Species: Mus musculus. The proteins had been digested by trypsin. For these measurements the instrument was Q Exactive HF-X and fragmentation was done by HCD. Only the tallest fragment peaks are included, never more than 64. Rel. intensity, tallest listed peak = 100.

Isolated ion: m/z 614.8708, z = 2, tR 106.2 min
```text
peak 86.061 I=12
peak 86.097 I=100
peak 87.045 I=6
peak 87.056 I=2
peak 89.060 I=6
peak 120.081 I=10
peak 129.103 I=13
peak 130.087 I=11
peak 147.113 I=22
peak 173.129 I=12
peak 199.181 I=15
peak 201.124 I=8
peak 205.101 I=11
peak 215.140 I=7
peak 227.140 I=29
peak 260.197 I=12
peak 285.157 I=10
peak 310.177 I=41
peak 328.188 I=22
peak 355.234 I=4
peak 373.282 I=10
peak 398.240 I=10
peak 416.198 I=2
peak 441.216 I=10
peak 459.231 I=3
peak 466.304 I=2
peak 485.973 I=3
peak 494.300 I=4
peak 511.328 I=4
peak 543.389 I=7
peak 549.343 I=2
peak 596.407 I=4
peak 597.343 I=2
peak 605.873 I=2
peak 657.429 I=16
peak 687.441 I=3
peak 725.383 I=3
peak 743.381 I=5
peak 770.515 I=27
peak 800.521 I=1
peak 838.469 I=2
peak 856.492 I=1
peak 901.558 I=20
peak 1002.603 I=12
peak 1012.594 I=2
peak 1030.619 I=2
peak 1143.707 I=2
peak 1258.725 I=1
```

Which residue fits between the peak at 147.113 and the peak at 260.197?
They sit 113.084 apart, and that matches leucine or isoleucine (L/I) (residue mass 113.084).

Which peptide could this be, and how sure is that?
(ac)-ALTMLNGLLIK
Chance of being right: 0.99

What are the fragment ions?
{"a(1)": 86.06, "imm L/I": 86.10, "imm N": 87.06, "y(1)-H2O": 129.10, "y(1)-NH3": 130.09, "y(1)": 147.11, "LT internal": 215.14, "b(2)": 227.14, "y(2)": 260.20, "LNG internal": 285.16, "b(3)-H2O": 310.18, "b(3)": 328.19, "y(3)": 373.28, "LNGL internal": 398.24, "MLNG internal": 416.20, "b(4)-H2O": 441.22, "b(4)": 459.23, "y(5)": 543.39, "y(10)-H2O(2+)": 549.34, "precursor-H2O(2+)": 605.87, "y(6)": 657.43, "b(7)": 743.38, "y(7)": 770.52, "y(8)": 901.56, "y(9)": 1002.60}

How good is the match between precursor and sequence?
By calculation the m/z is 614.8703, which means an error of +0.8 ppm.

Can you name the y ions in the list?
y1, y2, y3, y5, y6, y7, y8 and y9.

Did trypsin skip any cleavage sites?
No missed cleavages.